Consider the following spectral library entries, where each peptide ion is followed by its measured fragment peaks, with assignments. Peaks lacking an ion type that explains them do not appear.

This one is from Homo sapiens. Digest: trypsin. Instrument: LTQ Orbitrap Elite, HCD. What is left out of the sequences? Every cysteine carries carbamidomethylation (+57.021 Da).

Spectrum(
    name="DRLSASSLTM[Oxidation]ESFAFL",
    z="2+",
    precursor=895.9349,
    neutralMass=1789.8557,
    productMz=np.array([120.08, 279.17, 830.43, 931.48, 1512.70, 191.12, 1294.59, 530.76, 604.28, 1276.58, 1484.70, 219.11, 638.79, 457.24, 277.08, 1078.51, 1207.55, 630.31, 802.45, 1441.66, 913.48, 717.35, 647.81, 378.13, 543.29, 595.28, 235.11, 539.77, 472.25, 249.09, 132.10, 207.11, 306.15, 201.12, 272.14]),
    i=np.array([100, 28, 26, 24, 20, 20, 20, 17, 15, 14, 14, 14, 13, 13, 11, 11, 11, 9, 9, 9, 9, 9, 7, 7, 6, 5, 5, 5, 4, 4, 4, 4, 3, 3, 3]),
    assignment=["imm F", "y2", "b8", "b9", "b14", "internal FA-CO", "b12", "b10-H2O^2+", "b11^2+", "b12-H2O", "a14", "internal FA", "b12-H2O^2+", "b9-H2O^2+", "internal M[Oxidation]E", "b10", "b11", "b6", "a8", "b13", "b9-H2O", "b7", "b12^2+", "internal TM[Oxidation]E", "b5", "b11-H2O^2+", "internal SF", "b10^2+", "b4", "internal TM[Oxidation]", "y1", "internal SF-CO", "internal SFA", "internal LS", "b2"]
)
Probability correct: 99%

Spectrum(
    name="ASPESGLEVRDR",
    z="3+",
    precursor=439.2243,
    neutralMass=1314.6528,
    productMz=np.array([530.77, 579.30, 466.25, 386.54, 131.08, 199.11, 159.08, 273.16, 227.10, 175.12, 521.77, 422.73, 622.82, 570.79, 657.33, 914.47, 167.08, 528.29, 314.13, 613.29, 931.50, 457.25, 157.10, 1043.52, 415.55, 102.06, 429.22, 185.09, 112.09, 674.36, 844.47, 570.30, 371.16, 827.44, 290.15, 457.74, 1060.53, 258.15]),
    i=np.array([100, 98, 79, 63, 27, 22, 21, 17, 15, 14, 12, 11, 7, 7, 5, 5, 4, 4, 4, 4, 3, 3, 3, 3, 3, 3, 2, 2, 2, 2, 2, 2, 2, 2, 1, 1, 1, 1]),
    assignment=["y9^2+", "y10^2+", "y8^2+", "y10^3+", "a2", "internal PE-CO", "b2", "y4^2+", "internal PE", "y1", "y9-H2O^2+", "y7^2+", "y11^2+", "y10-NH3^2+", "y5-NH3", "y8-NH3", "internal SP-H2O", "y4-NH3", "internal SPE", "internal PESGLE", "y8", "y8-H2O^2+", "internal SP-CO", "y9-NH3", "y11^3+", "imm E", "y3-NH3", "internal SP", "imm R-NH3", "y5", "y7", "y10-H2O^2+", "internal PESG", "y7-NH3", "y2", "y8-NH3^2+", "y9", "internal SGL"]
)
Probability correct: 99%